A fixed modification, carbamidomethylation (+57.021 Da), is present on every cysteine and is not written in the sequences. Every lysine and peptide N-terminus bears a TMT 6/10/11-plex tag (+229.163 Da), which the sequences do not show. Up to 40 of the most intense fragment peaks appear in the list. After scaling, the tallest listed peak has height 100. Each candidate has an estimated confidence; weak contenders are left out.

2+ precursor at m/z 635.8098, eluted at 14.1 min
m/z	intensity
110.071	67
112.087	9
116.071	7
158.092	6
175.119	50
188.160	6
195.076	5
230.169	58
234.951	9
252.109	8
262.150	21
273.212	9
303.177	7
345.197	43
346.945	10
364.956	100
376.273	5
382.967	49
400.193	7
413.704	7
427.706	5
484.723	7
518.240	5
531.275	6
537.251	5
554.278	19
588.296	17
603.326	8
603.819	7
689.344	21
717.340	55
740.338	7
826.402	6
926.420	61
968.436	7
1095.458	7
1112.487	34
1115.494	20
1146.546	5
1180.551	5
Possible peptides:
* DWGEHNQR - 0.99
PTMs: only the fixed ones
Precursor error: -0.2 ppm
Backbone bonds with an ion: 7 of 7
Protein's organism: Homo sapiens
Precursor neutral mass: 1269.605 Da
Annotation: 110.071 = imm(H), 112.087 = imm(R-NH3), 158.092 = y1-NH3, 175.119 = y1, 230.169 = cleaved tag, 252.109 = int(HN), 303.177 = y2, 345.197 = b1, 400.193 = y3-NH3, 427.706 = b5²⁺, 484.723 = b6²⁺, 531.275 = b2, 537.251 = y4-NH3, 554.278 = y4, 588.296 = b3, 689.344 = a4, 717.340 = b4, 740.338 = y6, 926.420 = y7, 968.436 = b6

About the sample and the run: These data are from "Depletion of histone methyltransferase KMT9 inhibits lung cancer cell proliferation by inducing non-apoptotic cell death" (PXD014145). The sample derives from Homo sapiens. The sample: strain: A549; material: cells; time: 3 days after transfection; medium: DMEM with 10% fetal calf serum; mixed conditions: siControl and siKMT9alpha knock-down, 4 replicates each. The protease here was trypsin. Note that the data were acquired on Q Exactive with HCD fragmentation.